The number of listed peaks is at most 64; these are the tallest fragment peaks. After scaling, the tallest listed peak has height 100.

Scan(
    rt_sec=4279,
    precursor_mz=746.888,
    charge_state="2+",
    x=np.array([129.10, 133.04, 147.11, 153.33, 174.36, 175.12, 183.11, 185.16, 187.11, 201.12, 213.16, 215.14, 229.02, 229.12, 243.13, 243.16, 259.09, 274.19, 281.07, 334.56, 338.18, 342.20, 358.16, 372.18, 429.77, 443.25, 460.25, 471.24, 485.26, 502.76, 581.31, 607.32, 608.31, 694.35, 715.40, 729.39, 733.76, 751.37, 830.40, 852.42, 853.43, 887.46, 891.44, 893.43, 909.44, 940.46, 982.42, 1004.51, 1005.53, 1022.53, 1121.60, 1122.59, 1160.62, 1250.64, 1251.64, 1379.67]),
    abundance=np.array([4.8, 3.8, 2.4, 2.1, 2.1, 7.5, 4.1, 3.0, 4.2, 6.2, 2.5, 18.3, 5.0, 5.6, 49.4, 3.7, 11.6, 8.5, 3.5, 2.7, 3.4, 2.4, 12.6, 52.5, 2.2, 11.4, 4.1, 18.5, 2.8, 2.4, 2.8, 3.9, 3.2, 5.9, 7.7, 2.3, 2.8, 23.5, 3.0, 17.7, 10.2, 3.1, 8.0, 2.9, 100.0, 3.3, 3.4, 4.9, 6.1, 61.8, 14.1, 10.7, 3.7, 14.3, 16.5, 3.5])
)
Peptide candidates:
#1 IEEVIGTGSFGEVR	99%
Monoisotopic mass: 1491.7569 Da
Protein match: Ephrin type-B receptor 6 (EPHB6, O15197)
Residues: 672-685
Organism: Homo sapiens
Measured neutral mass: 1491.761 Da
Matched peaks:
y1: 175.12
VI-28 internal: 185.16
EV-28 internal: 201.12
VI internal: 213.16
a2: 215.14
EV internal: 229.12
b2: 243.13
EE internal: 259.09
y2: 274.19
EVI internal: 342.20
EEV internal: 358.16
b3: 372.18
a4: 443.25
y4: 460.25
b4: 471.24
y10-18^2: 502.76
y5: 607.32
y6: 694.35
y7: 751.37
y8: 852.42
y9-18: 891.44
y9: 909.44
y10-18: 1004.51
y10-18 13C: 1005.53
y10: 1022.53
y11: 1121.60
y12: 1250.64
y12 13C: 1251.64
y13: 1379.67

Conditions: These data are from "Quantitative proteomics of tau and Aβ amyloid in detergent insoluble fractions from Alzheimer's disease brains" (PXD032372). The sample was sourced from Homo sapiens. Conditions of this sample: material: frontal cortex; clinical group: Alzheimer's disease. Cleavage enzyme: trypsin. Peptides were fragmented with HCD and the spectra were recorded on Orbitrap Eclipse.